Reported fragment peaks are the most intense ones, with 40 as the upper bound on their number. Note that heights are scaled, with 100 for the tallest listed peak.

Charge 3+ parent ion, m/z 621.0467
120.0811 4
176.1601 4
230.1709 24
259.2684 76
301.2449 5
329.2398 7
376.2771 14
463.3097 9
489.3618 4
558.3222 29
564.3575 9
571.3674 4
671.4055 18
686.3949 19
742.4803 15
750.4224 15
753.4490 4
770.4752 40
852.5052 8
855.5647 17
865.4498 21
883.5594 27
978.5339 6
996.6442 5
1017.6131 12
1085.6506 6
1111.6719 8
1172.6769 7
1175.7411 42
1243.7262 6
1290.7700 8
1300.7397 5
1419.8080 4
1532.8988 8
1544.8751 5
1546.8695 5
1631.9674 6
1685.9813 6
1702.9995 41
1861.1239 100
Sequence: [+229.1629]-VIEDAK[+229.1629]EEIK[+229.1629]
ID confidence: 99%
Mods: a TMT 6/10/11-plex tag on the N-terminus, a TMT 6/10/11-plex tag on K6 and a TMT 6/10/11-plex tag on K10; Explained intensity: 38%; Bonds covered: 7 of 9; Protein match: Pyruvate dehydrogenase E1 component subunit alpha (pdhA, P21881); Protein positions: 320-329; Neutral mass: 1860.118 Da; Order not fixed by the main ion series: A5-E7
Fragment annotation:
1861.12	precursor
1175.74	y6
230.17	intact tag
686.39	b4
376.28	y1
1290.77	y7
1532.90	y9
329.24	b1
1243.73	b7
301.24	a1
489.36	y2
1419.81	y8
571.37	b3

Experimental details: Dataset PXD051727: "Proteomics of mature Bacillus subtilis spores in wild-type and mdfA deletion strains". Biological source: Bacillus subtilis PY79. Proteins were subjected to digestion with trypsin. The measurements were made on Orbitrap Fusion.